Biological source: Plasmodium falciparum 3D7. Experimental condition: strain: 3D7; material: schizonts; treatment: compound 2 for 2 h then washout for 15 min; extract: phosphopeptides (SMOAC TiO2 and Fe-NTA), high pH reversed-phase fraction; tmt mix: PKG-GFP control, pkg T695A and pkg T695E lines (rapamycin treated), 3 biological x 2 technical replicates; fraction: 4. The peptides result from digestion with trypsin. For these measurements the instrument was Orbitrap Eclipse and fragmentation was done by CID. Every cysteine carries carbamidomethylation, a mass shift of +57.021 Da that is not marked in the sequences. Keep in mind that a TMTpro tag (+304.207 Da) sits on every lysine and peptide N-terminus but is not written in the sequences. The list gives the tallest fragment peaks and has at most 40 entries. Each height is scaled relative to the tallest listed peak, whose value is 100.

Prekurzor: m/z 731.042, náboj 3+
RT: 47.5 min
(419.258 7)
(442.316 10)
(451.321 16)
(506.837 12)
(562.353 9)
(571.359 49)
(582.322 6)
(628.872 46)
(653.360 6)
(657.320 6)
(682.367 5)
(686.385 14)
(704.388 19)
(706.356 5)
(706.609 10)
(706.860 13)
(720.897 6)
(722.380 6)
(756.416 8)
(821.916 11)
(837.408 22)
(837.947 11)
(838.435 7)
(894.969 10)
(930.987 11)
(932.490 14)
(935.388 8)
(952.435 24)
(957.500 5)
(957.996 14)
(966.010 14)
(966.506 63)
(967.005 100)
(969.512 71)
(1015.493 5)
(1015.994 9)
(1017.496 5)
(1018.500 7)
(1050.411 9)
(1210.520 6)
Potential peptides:
1. NYAS[+79.9663]DDEEKK, probability 0.99
Modifications: phosphorylation on S4; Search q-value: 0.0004; Source protein: Putative histone-lysine N-methyltransferase 1 (SET1, C6KTD2); Taxon: Plasmodium falciparum
Peak identities:
(419.258 7) <b1>
(442.316 10) <y2^2>
(451.321 16) <y1>
(506.837 12) <y3^2>
(562.353 9) <y4-H2O^2>
(571.359 49) <y4^2>
(582.322 6) <b2>
(628.872 46) <y5^2>
(653.360 6) <b3>
(657.320 6) <unknown>
(682.367 5) <unknown>
(686.385 14) <y6^2>
(704.388 19) <unknown>
(706.356 5) <unknown>
(706.609 10) <unknown>
(706.860 13) <unknown>
(720.897 6) <y7-H3PO4^2>
(722.380 6) <b4-H3PO4>
(756.416 8) <y8-H3PO4^2>
(821.916 11) <b9-H3PO4^2>
(837.408 22) <b5-H3PO4>
(837.947 11) <y9-H3PO4^2>
(838.435 7) <unknown>
(894.969 10) <unknown>
(930.987 11) <unknown>
(932.490 14) <unknown>
(935.388 8) <b5>
(952.435 24) <b6-H3PO4>
(957.500 5) <unknown>
(957.996 14) <unknown>
(966.010 14) <unknown>
(966.506 63) <unknown>
(967.005 100) <unknown>
(969.512 71) <unknown>
(1015.493 5) <unknown>
(1015.994 9) <unknown>
(1017.496 5) <unknown>
(1018.500 7) <unknown>
(1050.411 9) <b6>
(1210.520 6) <b8-H3PO4>